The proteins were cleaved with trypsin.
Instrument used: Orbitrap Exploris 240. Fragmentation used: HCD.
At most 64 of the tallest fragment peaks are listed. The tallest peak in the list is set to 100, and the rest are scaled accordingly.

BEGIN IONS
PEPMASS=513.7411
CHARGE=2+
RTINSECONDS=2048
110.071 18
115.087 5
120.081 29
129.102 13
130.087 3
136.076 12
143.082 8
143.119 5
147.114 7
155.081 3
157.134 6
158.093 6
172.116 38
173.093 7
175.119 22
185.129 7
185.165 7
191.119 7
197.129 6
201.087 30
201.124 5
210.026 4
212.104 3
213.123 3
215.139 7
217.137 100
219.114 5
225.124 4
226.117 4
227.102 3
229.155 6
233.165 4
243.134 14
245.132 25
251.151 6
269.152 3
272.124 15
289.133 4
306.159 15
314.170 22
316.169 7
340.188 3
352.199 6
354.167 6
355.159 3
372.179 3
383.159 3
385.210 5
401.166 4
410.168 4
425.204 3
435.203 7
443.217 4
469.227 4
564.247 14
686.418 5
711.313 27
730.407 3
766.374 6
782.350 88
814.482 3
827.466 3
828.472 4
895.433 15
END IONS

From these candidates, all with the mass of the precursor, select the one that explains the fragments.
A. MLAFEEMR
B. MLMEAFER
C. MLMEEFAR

Candidate A. For the b and y ions, the match counts are 9 for A, 4 for B and 4 for C.

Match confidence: 0.99
Fragment ions: 120.081 is imm F, 157.134 is LA-28 internal, 158.093 is y1-17, 175.119 is y1, 185.129 is LA internal, 191.119 is AF-28 internal, 217.137 is a2, 219.114 is AF internal, 245.132 is b2, 289.133 is y2-17, 306.159 is y2, 316.169 is b3, 435.203 is y3, 564.247 is y4, 711.313 is y5, 782.350 is y6, 895.433 is y7